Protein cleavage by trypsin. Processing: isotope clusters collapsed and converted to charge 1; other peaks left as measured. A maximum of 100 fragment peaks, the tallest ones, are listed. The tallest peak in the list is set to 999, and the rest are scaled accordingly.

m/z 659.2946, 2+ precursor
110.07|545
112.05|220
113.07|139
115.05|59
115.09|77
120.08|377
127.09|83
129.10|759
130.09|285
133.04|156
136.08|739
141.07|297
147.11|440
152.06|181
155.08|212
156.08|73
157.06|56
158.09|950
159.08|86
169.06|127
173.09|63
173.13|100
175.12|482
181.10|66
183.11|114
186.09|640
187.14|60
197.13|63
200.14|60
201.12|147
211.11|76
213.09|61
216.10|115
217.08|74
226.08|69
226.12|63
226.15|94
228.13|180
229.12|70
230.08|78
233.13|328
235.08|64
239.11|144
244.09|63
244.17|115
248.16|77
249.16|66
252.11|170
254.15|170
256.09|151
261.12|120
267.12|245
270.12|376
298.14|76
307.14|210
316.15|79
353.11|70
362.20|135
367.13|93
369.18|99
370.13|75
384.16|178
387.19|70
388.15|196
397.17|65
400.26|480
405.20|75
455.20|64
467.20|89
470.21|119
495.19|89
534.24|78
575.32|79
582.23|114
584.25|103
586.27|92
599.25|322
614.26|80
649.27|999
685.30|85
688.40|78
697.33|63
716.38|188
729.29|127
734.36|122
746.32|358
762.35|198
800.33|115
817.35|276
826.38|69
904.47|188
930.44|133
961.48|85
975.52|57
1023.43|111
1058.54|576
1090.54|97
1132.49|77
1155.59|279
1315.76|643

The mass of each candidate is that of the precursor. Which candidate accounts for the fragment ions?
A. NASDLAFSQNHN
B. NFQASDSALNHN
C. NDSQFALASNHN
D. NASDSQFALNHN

Select A (NASDLAFSQNHN).

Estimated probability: 99%
Fragment annotation: 110.07 = imm(H), 115.05 = y1-H2O, 120.08 = imm(F), 158.09 = a2, 169.06 = b2-NH3, 186.09 = b2, 252.11 = y2-H2O, 256.09 = b3-NH3, 270.12 = y2, 367.13 = y3-NH3, 370.13 = b4-H2O, 384.16 = y3, 387.19 = internal ASDL, 388.15 = b4, 467.20 = internal SQNH, 495.19 = y4-NH3, 582.23 = y5-NH3, 599.25 = y5, 729.29 = y6-NH3, 746.32 = y6, 800.33 = y7-NH3, 930.44 = y8, 1132.49 = y10